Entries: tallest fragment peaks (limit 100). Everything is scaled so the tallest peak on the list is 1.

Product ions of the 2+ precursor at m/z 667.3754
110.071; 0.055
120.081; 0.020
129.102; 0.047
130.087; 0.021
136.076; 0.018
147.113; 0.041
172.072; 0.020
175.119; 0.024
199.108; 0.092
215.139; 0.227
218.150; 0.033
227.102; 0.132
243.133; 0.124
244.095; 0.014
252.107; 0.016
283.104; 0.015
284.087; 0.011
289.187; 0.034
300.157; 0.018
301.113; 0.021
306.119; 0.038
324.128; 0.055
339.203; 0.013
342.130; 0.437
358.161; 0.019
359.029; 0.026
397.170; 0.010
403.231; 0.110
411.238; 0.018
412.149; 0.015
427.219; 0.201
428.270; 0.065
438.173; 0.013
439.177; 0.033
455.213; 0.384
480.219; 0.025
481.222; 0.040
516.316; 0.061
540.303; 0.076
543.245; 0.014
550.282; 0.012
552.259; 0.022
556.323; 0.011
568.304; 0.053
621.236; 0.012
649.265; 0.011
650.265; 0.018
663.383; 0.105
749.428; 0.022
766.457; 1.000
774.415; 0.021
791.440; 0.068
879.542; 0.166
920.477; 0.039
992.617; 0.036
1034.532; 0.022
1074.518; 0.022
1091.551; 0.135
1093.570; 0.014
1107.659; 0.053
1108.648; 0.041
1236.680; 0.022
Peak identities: 766.457 -> y7, 342.130 -> b3, 455.213 -> b4, 427.219 -> a4, 879.542 -> y8, 227.102 -> b2, 199.108 -> a2, 540.303 -> a5, 428.270 -> y4, 1107.659 -> y10, 568.304 -> b5, 992.617 -> y9, 175.119 -> y1, 1236.680 -> y11, 749.428 -> y7-NH3, 358.161 -> int EDI, 411.238 -> y4-NH3, 339.203 -> int PLQ, 550.282 -> b5-H2O, 556.323 -> y5
Top candidate: PEDIIPLQPVGR
Posterior probability: 99%
Formula: C60H100N16O18 | Matched intensity: 62% | Observed mass: 1332.736 Da | Stretches of unproven order: P6-L7, P9-G11

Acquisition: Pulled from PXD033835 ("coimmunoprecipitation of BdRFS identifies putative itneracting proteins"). Species sampled: Brachypodium distachyon. Conditions of this sample: material: leaf; health: healthy; extract: co-immunoprecipitation eluate, in-gel trypsin digest. For digestion, trypsin was used. Spectra were acquired on Q Exactive HF. Peaks come from MaxQuant's processed lists, in which most multiply charged fragments are given as 1+.